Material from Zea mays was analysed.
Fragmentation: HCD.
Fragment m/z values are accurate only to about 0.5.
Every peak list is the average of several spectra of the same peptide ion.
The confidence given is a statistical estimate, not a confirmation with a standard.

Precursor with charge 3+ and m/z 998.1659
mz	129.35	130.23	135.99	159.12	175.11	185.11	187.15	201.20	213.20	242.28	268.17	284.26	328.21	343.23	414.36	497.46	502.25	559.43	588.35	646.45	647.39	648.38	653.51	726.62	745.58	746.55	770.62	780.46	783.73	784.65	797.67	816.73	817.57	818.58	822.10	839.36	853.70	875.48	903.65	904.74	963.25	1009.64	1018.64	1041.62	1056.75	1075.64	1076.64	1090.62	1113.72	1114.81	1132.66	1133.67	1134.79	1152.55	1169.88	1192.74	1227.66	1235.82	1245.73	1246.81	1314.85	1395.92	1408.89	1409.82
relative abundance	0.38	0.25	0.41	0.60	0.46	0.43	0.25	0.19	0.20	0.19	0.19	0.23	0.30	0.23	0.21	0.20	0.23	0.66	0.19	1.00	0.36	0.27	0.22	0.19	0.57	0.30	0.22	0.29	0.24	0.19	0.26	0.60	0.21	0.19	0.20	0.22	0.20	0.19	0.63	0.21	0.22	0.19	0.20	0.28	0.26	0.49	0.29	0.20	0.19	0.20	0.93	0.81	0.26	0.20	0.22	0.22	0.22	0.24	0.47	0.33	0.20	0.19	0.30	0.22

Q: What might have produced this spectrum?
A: IAVENGNVAGMIQTWYLGGDSAVSPSTVR
Confidence: 99%

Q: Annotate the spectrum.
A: 135.99: imm(Y), 159.12: imm(W), 175.11: y1, 185.11: b2, 284.26: b3, 559.43: y5, 646.45: y6, 647.39: y6 iso1, 745.58: y7, 746.55: y7 iso1, 780.46: b8-NH3, 816.73: y8, 817.57: y8 iso1, 903.65: y9, 904.74: y9 iso1, 1018.64: y10, 1056.75: b11, 1075.64: y11, 1076.64: y11 iso1, 1132.66: y12, 1133.67: y12 iso1, 1169.88: b12, 1227.66: y13-H2O, 1245.73: y13, 1246.81: y13 iso1, 1395.92: y27-H2O^2, 1408.89: y14

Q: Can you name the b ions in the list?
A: b2, b3, b11 and b12.